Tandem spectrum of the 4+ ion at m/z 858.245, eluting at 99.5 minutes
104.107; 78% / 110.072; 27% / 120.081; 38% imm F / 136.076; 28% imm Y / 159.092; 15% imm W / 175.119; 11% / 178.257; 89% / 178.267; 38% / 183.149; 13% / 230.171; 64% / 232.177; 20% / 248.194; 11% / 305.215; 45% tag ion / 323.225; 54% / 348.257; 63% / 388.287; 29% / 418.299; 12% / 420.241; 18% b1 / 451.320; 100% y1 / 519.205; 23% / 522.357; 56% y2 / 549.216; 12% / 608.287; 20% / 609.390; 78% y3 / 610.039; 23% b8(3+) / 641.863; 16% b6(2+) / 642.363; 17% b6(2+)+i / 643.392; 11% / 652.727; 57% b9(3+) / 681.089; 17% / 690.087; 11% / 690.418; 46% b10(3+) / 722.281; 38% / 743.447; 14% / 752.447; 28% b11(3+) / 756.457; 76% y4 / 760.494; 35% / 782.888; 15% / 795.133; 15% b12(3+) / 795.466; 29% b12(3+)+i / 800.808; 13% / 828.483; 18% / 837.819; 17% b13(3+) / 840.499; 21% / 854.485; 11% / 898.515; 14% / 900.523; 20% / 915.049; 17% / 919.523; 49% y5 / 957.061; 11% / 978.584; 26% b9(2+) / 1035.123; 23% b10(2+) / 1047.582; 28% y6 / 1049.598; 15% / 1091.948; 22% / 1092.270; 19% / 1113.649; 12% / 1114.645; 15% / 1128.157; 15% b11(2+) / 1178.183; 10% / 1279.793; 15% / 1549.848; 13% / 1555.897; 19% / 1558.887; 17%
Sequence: (+304.21)-DK(+304.21)TAEEIK(+304.21)QIWQQYFSAK(+304.21) [99%]
PTMs: a TMTpro tag on the N-terminus, a TMTpro tag on K2, a TMTpro tag on K8 and a TMTpro tag on K18
Chemical formula: C133[13C]28H253N29[15N]8O43
Intensity explained: 46%
Bond coverage: 12 of 17
Species: Mus musculus
Measured neutral mass: 3428.951 Da

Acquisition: The specimen is from Mus musculus. Recorded for this sample: material: heart. The proteins underwent trypsin digestion. Mass spectrometer Orbitrap Fusion Lumos, fragmentation HCD.